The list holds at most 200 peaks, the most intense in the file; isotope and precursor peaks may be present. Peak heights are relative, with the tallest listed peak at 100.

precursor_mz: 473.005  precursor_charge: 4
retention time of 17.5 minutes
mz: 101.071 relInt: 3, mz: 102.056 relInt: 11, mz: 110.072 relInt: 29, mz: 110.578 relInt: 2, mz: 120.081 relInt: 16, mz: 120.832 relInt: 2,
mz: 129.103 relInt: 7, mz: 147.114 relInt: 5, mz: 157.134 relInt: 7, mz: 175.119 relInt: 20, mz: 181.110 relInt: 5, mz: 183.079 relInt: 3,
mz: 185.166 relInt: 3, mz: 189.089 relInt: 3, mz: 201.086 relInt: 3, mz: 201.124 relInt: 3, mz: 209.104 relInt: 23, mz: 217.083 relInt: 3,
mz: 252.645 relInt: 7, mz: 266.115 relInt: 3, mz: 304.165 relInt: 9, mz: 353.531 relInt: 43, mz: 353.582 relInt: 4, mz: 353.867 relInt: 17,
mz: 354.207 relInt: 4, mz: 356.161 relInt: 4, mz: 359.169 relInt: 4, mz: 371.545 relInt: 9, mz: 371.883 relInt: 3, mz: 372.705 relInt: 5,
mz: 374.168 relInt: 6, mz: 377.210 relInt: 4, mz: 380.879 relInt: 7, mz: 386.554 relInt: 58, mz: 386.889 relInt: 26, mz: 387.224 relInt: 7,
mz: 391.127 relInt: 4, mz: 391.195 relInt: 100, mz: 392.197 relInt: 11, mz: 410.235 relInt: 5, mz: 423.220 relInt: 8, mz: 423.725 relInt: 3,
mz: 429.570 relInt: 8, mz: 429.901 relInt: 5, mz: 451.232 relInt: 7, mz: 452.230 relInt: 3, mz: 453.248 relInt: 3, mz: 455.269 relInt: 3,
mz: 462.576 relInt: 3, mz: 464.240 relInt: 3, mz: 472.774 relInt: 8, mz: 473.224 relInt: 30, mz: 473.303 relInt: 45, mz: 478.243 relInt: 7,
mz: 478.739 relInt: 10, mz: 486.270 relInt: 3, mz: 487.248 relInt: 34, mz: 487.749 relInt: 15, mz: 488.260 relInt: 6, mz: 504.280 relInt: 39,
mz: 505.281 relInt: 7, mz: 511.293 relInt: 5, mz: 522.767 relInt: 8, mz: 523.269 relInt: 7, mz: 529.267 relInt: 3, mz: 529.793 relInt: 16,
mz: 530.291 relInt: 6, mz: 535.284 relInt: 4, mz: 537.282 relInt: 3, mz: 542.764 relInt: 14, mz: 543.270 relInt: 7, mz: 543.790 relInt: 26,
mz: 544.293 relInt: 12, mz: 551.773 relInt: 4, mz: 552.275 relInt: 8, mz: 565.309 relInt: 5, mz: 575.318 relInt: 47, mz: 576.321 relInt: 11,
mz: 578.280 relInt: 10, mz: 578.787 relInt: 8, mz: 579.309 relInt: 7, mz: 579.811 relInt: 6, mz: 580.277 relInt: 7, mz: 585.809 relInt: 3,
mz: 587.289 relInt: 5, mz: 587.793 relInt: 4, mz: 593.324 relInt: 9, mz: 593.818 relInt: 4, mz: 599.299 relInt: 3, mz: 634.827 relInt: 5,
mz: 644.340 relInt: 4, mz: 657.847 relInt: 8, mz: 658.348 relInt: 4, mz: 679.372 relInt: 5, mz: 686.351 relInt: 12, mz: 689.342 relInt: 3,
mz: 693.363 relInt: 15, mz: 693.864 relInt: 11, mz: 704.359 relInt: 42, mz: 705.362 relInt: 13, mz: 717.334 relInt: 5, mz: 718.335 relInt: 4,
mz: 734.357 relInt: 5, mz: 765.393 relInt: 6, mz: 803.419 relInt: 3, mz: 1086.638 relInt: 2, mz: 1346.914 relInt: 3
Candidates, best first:
1) HALEEHKQIVEAISER, probability 0.99
Share of listed intensity explained: 53%
Backbone bonds with an ion: 13 of 15
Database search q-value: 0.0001
Protein: DNA-binding transcriptional regulator, GntR family (SAMN02745219_00758, A0A1M6CUF7)
Observed mass: 1887.991 Da
Ions assigned: 175.12 is y_1 +R, 304.17 is y_2 +E, 391.20 is y_3 +S, 504.28 is y_4 +I, 252.65 is y_4++, 575.32 is y_5 +A, 704.36 is y_6 +E, 209.10 is b_2 +HA, 451.23 is b_4 +LE, 580.28 is b_5 +E, 717.33 is b_6 +H, 359.17 is b_6++, 423.22 is b_7++ +K, 487.25 is b_8++ +Q, 543.79 is b_9++ +I, 593.32 is b_10++ +V, 657.85 is b_11++ +E, 693.36 is b_12++ +A, 462.58 is b_12+++, 374.17 is y_3-NH3, 486.27 is y_4-H2O, 686.35 is y_6-H2O, 478.24 is b_8-H2O++, 478.74 is b_8-NH3++, 181.11 is a_2, 689.34 is a_6, 189.09 is internal SE-CO, 201.09 is internal EA, 201.12 is internal IS, 217.08 is internal SE, 101.07 is imm(Q), 102.06 is imm(E), 110.07 is imm(H), 392.20 is y_3 13C, 423.73 is b_7++ 13C, 487.75 is b_8++ 13C, 505.28 is y_4 13C, 544.29 is b_9++ 13C, 576.32 is y_5 13C, 658.35 is b_11++ 13C, 693.86 is b_12++ 13C, 705.36 is y_6 13C, 718.34 is b_6 13C

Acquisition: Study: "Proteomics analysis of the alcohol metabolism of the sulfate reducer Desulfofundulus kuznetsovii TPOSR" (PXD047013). The sample comes from Desulfofundulus sp. TPOSR. Sample conditions: strain: TPOSR (DSM 110707); genome: GCF_011393055.1; material: cells; treatment: lactate (20 mM) as electron donor; time: mid-exponential phase. The proteins were cleaved with trypsin. The instrument in this experiment was Orbitrap Exploris 480; ions were fragmented by HCD.